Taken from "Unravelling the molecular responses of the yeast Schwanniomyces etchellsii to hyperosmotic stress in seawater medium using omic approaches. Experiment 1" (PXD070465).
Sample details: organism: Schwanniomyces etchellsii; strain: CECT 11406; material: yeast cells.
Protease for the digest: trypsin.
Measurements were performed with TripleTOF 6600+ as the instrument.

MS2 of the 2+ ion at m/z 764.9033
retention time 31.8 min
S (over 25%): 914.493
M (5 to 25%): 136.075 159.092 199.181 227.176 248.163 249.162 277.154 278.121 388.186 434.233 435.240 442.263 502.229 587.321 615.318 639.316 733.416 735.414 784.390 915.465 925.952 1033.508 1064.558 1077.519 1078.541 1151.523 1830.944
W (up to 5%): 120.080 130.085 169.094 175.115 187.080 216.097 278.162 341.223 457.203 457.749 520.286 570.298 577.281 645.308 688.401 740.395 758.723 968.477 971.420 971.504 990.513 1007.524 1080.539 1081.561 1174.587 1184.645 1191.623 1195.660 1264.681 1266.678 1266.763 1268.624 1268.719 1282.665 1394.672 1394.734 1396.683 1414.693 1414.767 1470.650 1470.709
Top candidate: [-17.0265]-QLYNIPEAETVIR (probable)
Modifications: cyclisation to pyroglutamate on the N-terminus | Molecular formula: C69H109N17O22 | Bonds covered: 4 of 12 | Neutral mass: 1527.792 Da
Interpreted peaks: 914.493 [y8] | 615.318 [b5] | 502.229 [b4] | 136.075 [Y immonium] | 587.321 [a5] | 388.186 [b3] | 688.401 [y6] | 457.749 [y8++]